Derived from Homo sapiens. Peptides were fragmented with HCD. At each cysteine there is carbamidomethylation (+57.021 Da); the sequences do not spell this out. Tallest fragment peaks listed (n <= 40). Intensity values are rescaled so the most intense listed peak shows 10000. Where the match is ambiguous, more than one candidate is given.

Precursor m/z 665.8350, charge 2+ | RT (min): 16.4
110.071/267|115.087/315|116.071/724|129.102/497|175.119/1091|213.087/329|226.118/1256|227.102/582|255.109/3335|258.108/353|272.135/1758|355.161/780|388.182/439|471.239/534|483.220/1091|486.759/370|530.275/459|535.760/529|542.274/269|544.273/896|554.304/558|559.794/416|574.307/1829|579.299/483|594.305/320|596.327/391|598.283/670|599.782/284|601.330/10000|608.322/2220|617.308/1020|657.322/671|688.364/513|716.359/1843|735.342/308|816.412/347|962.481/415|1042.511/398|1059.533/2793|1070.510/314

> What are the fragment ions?
116.071 → y1
598.283 → y5
735.342 → y6
962.481 → y8
1059.533 → y9
530.275 → y9++
608.322 → y10++
272.135 → b2
596.327 → b5
544.273 → b9++
226.118 → y2-H2O
227.102 → y2-NH3
355.161 → y3-H2O
483.220 → y4-H2O
1042.511 → y9-NH3
255.109 → b2-NH3
579.299 → b5-NH3
716.359 → b6-NH3
471.239 → b8-NH3++
1070.510 → b9-NH3
535.760 → b9-NH3++
657.322 → p-NH3++
258.108 → int(QE)
110.071 → imm. H

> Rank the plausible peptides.
DRPARHPQEQP (99%)

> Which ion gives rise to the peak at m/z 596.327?
m/z 596.327: b5, the first 5 residues (DRPAR), charge 1+.

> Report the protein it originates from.
Proline-rich protein 4 (PRR4, Q16378), residues 122 to 132.

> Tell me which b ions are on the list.
b2, b5 and b9.